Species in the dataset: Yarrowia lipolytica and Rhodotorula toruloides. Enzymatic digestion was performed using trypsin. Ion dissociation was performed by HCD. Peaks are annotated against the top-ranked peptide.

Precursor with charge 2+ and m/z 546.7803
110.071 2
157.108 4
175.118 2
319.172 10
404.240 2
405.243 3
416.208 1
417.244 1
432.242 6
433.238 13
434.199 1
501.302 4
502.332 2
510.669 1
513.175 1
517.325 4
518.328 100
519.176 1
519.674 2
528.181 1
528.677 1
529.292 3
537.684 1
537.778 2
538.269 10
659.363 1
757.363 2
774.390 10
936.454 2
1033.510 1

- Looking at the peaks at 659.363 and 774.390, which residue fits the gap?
  Between the peaks lies a gap of 115.027, matching asparagine (N) with deamidation, for which the residue mass is 115.027.

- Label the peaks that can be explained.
  y1-18 = 157.11 | y1 = 175.12 | y3 = 319.17 | b8^2 = 416.21 | y4 = 434.20 | parent-18^2 = 537.78 | parent-17^2 = 538.27 | b6 = 659.36 | b7-17 = 757.36 | b7 = 774.39 | y9 = 936.45

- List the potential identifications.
  RFGNLAN[+0.9840]GSR
Estimated probability: 99%

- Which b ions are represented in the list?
  b6, b7 and b8.

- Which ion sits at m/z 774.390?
  m/z 774.390: b7, the first 7 residues (RFGNLAN), charge 1+.